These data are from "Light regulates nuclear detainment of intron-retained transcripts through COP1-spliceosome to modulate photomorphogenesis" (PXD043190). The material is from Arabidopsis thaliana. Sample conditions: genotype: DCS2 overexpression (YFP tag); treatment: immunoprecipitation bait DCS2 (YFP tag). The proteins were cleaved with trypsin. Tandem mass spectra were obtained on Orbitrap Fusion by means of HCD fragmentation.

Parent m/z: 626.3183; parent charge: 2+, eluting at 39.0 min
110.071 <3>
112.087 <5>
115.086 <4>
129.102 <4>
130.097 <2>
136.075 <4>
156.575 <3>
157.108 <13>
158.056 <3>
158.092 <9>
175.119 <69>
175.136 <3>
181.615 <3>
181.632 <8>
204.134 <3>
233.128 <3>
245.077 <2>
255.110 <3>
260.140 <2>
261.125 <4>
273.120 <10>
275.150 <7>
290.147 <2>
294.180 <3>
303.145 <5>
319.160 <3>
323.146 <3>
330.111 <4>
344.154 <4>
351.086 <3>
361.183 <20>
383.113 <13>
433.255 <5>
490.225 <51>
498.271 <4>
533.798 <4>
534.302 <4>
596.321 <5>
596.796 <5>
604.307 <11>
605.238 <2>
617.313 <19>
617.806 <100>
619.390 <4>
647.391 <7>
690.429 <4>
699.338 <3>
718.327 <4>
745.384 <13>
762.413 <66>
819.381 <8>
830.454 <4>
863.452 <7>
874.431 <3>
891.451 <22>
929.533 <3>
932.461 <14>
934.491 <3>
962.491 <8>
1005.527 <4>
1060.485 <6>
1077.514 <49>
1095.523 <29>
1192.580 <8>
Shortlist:
1) RYLTLDEADR: secure, 99%
PTMs: none
Elemental formula: C53H86N16O19
Monoisotopic mass: 1250.6255 Da
Precursor error: -2.8 ppm
Explained intensity: 79%
Bond coverage: 9 of 9
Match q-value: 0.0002
Protein: DEAD-box ATP-dependent RNA helicase 35 (RH35, Q9LU46)
Residues: 304-313
Specificity: one end was not made by the enzyme
Order not shown by the fragments: none
Identified fragments: 175.12 (y_1 +R), 290.15 (y_2 +D), 361.18 (y_3 +A), 490.23 (y_4 +E), 718.33 (y_6 +LD), 819.38 (y_7 +T), 932.46 (y_8 +L), 1095.52 (y_9 +Y), 433.26 (b_3 +RYL), 534.30 (b_4 +T), 647.39 (b_5 +L), 762.41 (b_6 +D), 891.45 (b_7 +E), 962.49 (b_8 +A), 1077.51 (b_9 +D), 157.11 (y_1-H2O), 158.09 (y_1-NH3), 273.12 (y_2-NH3), 344.15 (y_3-NH3), 303.15 (b_2-NH3), 745.38 (b_6-NH3), 874.43 (b_7-NH3), 1060.49 (b_9-NH3), 619.39 (a_5), 934.49 (a_8), 617.31 (precursor-H2O 2+), 617.81 (precursor-NH3 2+), 245.08 (DE internal), 112.09 (imm R-NH3), 136.08 (imm Y)